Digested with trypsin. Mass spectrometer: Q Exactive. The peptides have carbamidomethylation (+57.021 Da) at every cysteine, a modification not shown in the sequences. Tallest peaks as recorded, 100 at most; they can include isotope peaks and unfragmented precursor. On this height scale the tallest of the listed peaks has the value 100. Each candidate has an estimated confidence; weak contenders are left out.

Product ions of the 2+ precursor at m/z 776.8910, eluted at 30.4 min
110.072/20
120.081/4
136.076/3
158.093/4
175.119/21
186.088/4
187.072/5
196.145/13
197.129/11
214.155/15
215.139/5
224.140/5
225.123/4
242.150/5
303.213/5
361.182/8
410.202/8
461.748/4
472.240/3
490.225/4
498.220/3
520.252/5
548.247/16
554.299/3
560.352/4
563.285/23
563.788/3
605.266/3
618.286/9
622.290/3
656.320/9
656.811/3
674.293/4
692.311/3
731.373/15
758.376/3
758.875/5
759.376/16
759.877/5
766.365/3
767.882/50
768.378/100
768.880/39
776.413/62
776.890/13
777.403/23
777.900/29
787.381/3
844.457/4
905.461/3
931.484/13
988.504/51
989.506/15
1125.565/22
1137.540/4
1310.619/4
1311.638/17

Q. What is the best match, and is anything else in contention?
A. QLGEHGSLLQEGER
Match confidence: almost certain, 99%

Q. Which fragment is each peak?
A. y1 (175.119), y3 (361.182), y4 (490.225), y5 (618.286), y6 (731.373), y7 (844.457), y8 (931.484), y9 (988.504), y10 (1125.565), y10^2 (563.285), y12 (1311.638), y12^2 (656.320), b2 (242.150), b6 (622.290), y1-NH3 (158.093), b2-H2O (224.140), b2-NH3 (225.123), b4-H2O (410.202), b5-NH3 (548.247), b6-NH3 (605.266), b7-NH3 (692.311), a2 (214.155), precursor-H2O^2 (767.882), precursor-NH3^2 (768.378), precursor^2 (776.890), internal GE (187.072), immonium H (110.072), y10^2 13C (563.788), precursor-NH3^2 13C (768.880), y9 13C (989.506)

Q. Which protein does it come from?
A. Chaperone protein HscA homolog (hscA, Q1D2G2), residues 545 to 558.

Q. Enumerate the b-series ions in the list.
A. b2 and b6.